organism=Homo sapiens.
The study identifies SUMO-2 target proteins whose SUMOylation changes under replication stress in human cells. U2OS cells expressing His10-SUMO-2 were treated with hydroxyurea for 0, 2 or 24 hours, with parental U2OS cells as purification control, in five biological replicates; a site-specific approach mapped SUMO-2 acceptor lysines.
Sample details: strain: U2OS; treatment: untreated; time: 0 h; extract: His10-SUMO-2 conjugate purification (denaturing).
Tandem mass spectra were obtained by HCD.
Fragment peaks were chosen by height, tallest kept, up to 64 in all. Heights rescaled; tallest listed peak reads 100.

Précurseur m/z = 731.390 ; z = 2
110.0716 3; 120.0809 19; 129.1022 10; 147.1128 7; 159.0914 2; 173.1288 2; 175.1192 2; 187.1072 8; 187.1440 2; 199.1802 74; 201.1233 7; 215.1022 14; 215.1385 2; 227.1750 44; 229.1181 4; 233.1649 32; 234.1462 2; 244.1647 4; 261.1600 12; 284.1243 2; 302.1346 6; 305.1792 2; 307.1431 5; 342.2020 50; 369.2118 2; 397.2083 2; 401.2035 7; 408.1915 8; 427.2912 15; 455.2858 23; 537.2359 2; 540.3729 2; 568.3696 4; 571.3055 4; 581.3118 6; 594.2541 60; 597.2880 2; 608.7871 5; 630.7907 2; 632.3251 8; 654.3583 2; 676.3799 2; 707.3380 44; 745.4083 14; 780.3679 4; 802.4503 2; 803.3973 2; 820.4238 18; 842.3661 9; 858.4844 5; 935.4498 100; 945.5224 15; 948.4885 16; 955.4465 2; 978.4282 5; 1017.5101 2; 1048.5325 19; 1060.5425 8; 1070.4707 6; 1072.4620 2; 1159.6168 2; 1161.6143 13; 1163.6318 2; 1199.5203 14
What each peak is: y1-H2O (129.1022), y1 (147.1128), b2-NH3 (284.1243), y2 (307.1431), int. ILD (342.2020), b6-H2O++ (369.2118), b3-NH3 (397.2083), int. LGET (401.2035), y3 (408.1915), int. ILDI (455.2858), y4 (537.2359), y10++ (581.3118), y5 (594.2541), y6 (707.3380), y7-NH3 (803.3973), y7 (820.4238), y8 (935.4498), y9 (1048.5325), y10 (1161.6143)
Proposed peptide: (carb)-EKILDILGETC(cam)K
Assignment confidence: 90%
Other contenders: none
PTMs: carbamylation on the N-terminus and carbamidomethylation on C11
Chemical formula: C62H108N16O22S
Theoretical neutral mass: 1460.7545 Da
Neutral mass: 1460.765 Da
Order taken from the database: E1-K2